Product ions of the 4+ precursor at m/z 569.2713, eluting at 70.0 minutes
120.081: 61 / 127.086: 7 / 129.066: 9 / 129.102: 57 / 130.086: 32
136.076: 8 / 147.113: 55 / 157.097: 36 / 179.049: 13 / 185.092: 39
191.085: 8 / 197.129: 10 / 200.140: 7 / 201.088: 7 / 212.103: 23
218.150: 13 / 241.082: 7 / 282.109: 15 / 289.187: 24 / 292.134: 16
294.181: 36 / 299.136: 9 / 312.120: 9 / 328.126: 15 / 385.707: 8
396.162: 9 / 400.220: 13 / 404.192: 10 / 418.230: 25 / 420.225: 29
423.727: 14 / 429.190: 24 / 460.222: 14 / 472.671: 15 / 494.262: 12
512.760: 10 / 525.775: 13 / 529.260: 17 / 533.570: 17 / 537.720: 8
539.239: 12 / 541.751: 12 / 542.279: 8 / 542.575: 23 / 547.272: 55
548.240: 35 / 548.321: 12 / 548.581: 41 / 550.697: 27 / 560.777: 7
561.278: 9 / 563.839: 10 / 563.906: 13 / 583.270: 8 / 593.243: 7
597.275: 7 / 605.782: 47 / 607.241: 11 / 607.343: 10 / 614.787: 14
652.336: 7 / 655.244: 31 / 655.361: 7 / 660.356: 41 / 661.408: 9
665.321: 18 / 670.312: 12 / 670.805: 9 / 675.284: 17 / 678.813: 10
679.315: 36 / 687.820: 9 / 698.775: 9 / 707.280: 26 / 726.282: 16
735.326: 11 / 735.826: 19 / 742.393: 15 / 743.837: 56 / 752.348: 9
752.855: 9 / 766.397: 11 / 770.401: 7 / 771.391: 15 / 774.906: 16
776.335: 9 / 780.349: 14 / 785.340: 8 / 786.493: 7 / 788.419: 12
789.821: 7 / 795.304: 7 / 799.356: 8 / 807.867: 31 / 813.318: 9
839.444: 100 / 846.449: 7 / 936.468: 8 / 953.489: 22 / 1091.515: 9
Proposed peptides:
1. (+57.02)-SNHGSDASLRQFEQLEEAAK, probability 0.45
2. SNH(+57.02)GSDASLRQFEQLEEAAK, probability 0.20
Measured neutral mass: 2273.056 Da
Interpreted peaks for the first candidate: 120.081 (imm F); 129.102 (y1-18); 743.837 (b13^2+); 147.113 (y1); 547.272 (y5); 605.782 (b11^2+); 660.356 (y6); 679.315 (b12^2+); 130.086 (y1-17); 807.867 (b14^2+); 655.244 (b6); 418.230 (y4); 289.187 (y3); 735.826 (b13-17^2+ M+1); 529.260 (y5-18); 774.906 (y13^2+); 726.282 (b7); 328.126 (b6^2+); 771.391 (y7-17); 218.150 (y2); 400.220 (y4-18); 670.312 (b12-18^2+); 788.419 (y7); 541.751 (b10^2+); 735.326 (b13-17^2+); 766.397 (y13-17^2+); 404.192 (b11^3+); 670.805 (b12-17^2+); 561.278 (int RQFE); 813.318 (b8); 396.162 (b3); 385.707 (y7-18^2+); 799.356 (b14-17^2+); 770.401 (y7-18); 200.140 (y2-18); 795.304 (b8-18); 201.088 (int EA)

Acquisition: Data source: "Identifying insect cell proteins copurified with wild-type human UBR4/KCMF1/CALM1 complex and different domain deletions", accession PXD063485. The sample is from Trichoplusia ni. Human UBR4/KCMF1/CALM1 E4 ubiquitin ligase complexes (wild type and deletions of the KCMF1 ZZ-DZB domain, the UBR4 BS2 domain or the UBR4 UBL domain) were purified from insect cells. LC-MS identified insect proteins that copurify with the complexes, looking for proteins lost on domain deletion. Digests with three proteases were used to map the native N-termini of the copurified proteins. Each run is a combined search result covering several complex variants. Experimental condition: strain: High Five cells; material: purified recombinant human UBR4/KCMF1/CALM1 complex with copurified insect proteins; extract: HisTrap affinity and size-exclusion purification. Protease used: trypsin. Peptides were fragmented with HCD and the spectra were recorded on Orbitrap Exploris 480.